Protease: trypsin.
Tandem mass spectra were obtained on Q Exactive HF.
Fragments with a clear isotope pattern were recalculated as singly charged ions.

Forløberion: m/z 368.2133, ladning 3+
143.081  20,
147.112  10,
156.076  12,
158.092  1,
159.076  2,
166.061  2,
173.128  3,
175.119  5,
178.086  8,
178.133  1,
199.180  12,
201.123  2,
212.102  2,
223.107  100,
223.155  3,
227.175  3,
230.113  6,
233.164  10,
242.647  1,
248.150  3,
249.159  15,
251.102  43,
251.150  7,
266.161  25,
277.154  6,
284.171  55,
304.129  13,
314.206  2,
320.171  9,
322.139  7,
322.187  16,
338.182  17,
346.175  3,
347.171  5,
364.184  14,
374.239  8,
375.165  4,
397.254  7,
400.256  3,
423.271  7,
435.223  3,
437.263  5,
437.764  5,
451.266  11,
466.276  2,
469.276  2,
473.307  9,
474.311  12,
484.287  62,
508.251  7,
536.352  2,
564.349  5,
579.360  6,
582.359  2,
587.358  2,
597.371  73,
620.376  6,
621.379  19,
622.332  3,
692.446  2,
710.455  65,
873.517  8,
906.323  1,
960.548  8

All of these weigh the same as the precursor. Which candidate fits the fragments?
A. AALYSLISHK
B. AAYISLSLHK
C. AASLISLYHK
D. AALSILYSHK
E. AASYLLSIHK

Option E, AASYLLSIHK.

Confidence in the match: 0.99
Identified fragments:
| m/z | ion |
|---|---|
| 147.112 | y1 |
| 284.171 | y2 |
| 397.254 | y3 |
| 484.287 | y4 |
| 242.647 | y4++ |
| 597.371 | y5 |
| 710.455 | y6 |
| 873.517 | y7 |
| 437.263 | y7++ |
| 960.548 | y8 |
| 143.081 | b2 |
| 230.113 | b3 |
| 266.161 | y2-H2O |
| 466.276 | y4-H2O |
| 579.360 | y5-H2O |
| 692.446 | y6-H2O |
| 212.102 | b3-H2O |
| 375.165 | b4-H2O |
| 159.076 | internal AS |
| 173.128 | internal LS-CO |
| 199.180 | internal LL-CO |
| 201.123 | internal LS |
| 223.107 | internal SY-CO |
| 223.155 | internal IH-CO |
| 227.175 | internal LL |
| 249.159 | internal YL-CO |
| 251.102 | internal SY |
| 251.150 | internal IH |
| 277.154 | internal YL |
| 304.129 | internal ASY-H2O |
| 314.206 | internal LLS |
| 320.171 | internal SIH-H2O |
| 322.139 | internal ASY |
| 338.182 | internal SIH |
| 346.175 | internal SYL-H2O |
| 364.184 | internal SYL |
| 435.223 | internal ASYL |
| 451.266 | internal LSIH |
| 437.764 | y7++ isotope |